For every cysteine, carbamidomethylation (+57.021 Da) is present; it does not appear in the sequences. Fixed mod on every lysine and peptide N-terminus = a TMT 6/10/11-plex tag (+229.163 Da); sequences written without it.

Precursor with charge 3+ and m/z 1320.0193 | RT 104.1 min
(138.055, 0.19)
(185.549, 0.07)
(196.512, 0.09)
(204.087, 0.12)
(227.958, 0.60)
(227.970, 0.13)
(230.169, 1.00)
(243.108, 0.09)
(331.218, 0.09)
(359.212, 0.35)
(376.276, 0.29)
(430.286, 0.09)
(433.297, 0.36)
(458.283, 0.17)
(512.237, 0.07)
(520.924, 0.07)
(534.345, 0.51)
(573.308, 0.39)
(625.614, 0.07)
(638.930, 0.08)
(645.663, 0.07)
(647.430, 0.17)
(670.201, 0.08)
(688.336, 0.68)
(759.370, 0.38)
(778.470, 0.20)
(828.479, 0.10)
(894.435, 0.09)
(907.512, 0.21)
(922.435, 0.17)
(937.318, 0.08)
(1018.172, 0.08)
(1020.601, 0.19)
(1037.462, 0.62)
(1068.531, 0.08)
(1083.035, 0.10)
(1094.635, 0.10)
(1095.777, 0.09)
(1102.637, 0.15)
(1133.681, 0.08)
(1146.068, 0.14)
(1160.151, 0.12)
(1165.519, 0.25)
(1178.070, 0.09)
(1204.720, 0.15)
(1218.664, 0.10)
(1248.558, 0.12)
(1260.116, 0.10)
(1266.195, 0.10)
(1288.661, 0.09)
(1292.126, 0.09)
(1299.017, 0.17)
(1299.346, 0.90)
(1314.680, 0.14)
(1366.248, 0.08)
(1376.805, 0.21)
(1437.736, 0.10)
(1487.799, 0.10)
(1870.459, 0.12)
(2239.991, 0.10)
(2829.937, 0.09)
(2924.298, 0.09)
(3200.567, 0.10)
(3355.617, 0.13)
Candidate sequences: {"EVDDAYDQM[Oxidation]VIDDKNQIDTAALIEMLTGK": "99%"}
Modified residues: oxidation on M9 | Mass error: +3.9 ppm | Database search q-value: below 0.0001 | Precursor neutral mass: 3957.036 Da
Fragment ions: cleaved tag at 230.17 | b4 at 688.34 | b7 at 1037.46 | y3 at 534.35 | b3 at 573.31 | b5 at 759.37 | y2 at 433.30 | b1 at 359.21 | y1 at 376.28 | b8 at 1165.52 | y6 at 907.51 | y11 at 1376.81 | y5 at 778.47 | y7 at 1020.60 | b6 at 922.44 | y4 at 647.43 | b2 at 458.28 | y9 at 1204.72 | y16++ at 1102.64 | y17++ at 1160.15 | b9-CH4SO at 1248.56 | NQ internal at 243.11 | a2 at 430.29 | a6 at 894.44 | a1 at 331.22 | y8 at 1133.68

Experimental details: In terms of species, the sample is from Drosophila melanogaster. Experimental condition: material: embryos; time: 18-24 h after egg laying; extract: anti-HA immunoprecipitation; mixed conditions: BRWD3-HA IP and Oregon-R control IP, 3 replicates each. The digesting enzyme was trypsin. Fragmentation was carried out by HCD, with Orbitrap Fusion as the instrument.